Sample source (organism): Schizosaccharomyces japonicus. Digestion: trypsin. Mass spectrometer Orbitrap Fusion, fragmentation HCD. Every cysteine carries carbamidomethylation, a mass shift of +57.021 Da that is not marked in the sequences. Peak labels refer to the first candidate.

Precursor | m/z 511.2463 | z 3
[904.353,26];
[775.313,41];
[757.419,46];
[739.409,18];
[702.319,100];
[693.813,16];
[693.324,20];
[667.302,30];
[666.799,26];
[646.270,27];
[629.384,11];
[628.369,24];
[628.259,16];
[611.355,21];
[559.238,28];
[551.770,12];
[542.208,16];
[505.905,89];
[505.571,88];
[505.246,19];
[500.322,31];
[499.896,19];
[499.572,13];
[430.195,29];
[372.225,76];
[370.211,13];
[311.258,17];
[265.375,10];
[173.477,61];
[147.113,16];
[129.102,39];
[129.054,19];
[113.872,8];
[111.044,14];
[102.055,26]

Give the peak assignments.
{"147.113": "y1 +K", "372.225": "y3 +PQ", "500.322": "y4 +K", "628.369": "y5 +Q", "757.419": "y6 +E", "551.770": "y9(2+) +ESE", "666.799": "y11(2+) +DD", "702.319": "y12(2+) +A", "430.195": "b4", "559.238": "b5 +E", "646.270": "b6 +S", "775.313": "b7 +E", "904.353": "b8 +E", "693.324": "b12(2+)", "129.102": "y1-H2O", "611.355": "y5-NH3", "739.409": "y6-H2O", "370.211": "y6-H2O(2+)", "693.813": "y12-NH3(2+)", "542.208": "b5-NH3", "628.259": "b6-H2O", "505.246": "parent-H2O(3+)", "505.571": "parent-NH3(3+)", "102.055": "immonium E", "505.905": "parent-NH3(3+) iso1", "667.302": "y11(2+) iso1"}

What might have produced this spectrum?
KADDESEEQKPQK
Match confidence: very high

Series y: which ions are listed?
y1, y3, y4, y5, y6, y9, y11 and y12.

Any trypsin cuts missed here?
1 in total, after K1.

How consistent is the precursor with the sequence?
The calculated m/z is 511.2460, so the error is +0.6 ppm.

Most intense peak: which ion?
The peak at m/z 702.319 belongs to y12(2+), i.e. the last 12 residues (ADDESEEQKPQK), charge 2+.